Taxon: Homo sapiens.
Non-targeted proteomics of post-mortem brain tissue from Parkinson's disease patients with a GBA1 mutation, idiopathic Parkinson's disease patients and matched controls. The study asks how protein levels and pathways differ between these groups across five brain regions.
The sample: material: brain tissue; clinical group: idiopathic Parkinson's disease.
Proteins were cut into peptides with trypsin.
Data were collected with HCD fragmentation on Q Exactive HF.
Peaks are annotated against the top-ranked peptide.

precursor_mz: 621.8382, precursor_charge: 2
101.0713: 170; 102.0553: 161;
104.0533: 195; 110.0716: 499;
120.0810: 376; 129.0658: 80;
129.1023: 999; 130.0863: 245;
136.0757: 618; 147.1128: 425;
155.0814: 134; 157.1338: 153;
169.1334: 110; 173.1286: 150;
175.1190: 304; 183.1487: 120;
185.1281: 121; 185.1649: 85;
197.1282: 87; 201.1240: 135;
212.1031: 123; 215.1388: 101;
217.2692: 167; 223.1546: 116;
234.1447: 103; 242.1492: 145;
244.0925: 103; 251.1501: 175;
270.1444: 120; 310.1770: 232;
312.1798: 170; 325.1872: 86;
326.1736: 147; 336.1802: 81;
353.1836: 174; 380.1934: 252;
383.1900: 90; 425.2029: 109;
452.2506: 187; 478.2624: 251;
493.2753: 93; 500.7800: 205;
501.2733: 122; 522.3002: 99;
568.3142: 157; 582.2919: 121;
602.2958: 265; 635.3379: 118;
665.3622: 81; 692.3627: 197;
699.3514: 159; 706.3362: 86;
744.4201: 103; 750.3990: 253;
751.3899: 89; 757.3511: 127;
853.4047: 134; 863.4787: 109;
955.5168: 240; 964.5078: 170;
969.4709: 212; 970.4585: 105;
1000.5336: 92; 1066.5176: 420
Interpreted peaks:
mz,ion
147.1128,y1 +K
234.1447,y2 +S
750.3990,y8
863.4787,y9 +I
1000.5336,y10 +H
500.7800,y10++
380.1934,b3 +LEH
493.2753,b4 +I
665.3622,b6 +AT
129.1023,y1-H2O
130.0863,y1-NH3
215.1388,a2
102.0553,imm(E)
110.0716,imm(H)
Leading candidate: LEHIATSSAVSK - confident, 99%
Mods: none
Elemental formula: C53H91N15O19
Bond coverage: 6 of 11
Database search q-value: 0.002
Source protein: Vacuolar protein sorting-associated protein 35 (VPS35, Q96QK1)
Location: 385-396
Taxon: Homo sapiens
Order taken from the database: L1-E2, A5-T6, S7-V10